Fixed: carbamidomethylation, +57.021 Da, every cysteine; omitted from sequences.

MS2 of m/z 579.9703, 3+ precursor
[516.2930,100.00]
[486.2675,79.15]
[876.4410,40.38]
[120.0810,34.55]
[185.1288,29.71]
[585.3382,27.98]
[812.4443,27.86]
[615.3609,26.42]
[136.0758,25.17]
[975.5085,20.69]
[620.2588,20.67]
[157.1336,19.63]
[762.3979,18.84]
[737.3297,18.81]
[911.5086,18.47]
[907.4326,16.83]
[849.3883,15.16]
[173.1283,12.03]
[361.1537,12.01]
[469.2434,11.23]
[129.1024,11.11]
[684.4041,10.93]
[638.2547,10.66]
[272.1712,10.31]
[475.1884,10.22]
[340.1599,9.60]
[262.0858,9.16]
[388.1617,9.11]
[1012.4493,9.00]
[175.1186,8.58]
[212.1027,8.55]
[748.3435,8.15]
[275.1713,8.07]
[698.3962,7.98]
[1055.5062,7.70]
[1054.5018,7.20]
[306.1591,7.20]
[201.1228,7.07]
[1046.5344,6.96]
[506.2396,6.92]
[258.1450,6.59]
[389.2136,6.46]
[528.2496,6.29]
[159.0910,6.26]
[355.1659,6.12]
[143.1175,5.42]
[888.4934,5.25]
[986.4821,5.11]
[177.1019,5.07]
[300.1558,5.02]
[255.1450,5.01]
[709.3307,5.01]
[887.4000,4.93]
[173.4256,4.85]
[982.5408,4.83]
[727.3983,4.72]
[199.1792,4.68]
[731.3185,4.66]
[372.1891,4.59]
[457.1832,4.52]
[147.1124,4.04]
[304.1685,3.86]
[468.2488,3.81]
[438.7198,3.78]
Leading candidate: SYHSYVIGFVVPNQK
Certainty: 99%
PTMs: none | Chemical formula: C82H120N20O22 | Monoisotopic mass: 1736.8886 Da | Mass error: +0.3 ppm | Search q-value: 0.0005 | Protein: Fatty acid CoA ligase Acsl3 (ACSL3, O95573) | Order taken from the database: S1-H3
Assigned peaks: 486.2675 y4, 120.0810 imm F, 585.3382 y5, 136.0758 imm Y, 737.3297 b6, 907.4326 b8, 469.2434 y4-NH3, 129.1024 y1-H2O, 684.4041 y6, 638.2547 b5, 475.1884 b4, 340.1599 PNQ internal, 388.1617 b3, 275.1713 y2, 1055.5062 b9 iso1, 1054.5018 b9, 258.1450 y2-NH3, 389.2136 y3, 888.4934 y8, 709.3307 a6, 372.1891 y3-NH3, 457.1832 b4-H2O, 147.1124 y1

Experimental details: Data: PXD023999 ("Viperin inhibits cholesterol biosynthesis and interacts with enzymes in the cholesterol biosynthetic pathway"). This one is from Homo sapiens. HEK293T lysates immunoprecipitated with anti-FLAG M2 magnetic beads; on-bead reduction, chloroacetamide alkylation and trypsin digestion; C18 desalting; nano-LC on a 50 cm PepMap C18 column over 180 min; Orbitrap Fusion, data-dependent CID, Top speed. The sample: strain: HEK293T; material: cells; genotype: 3x-FLAG-viperin overexpression; treatment: anti-FLAG pull-down; extract: anti-FLAG immunoprecipitation. The peptides come from proteins digested with trypsin. The instrument in this experiment was Orbitrap Fusion; ions were fragmented by HCD.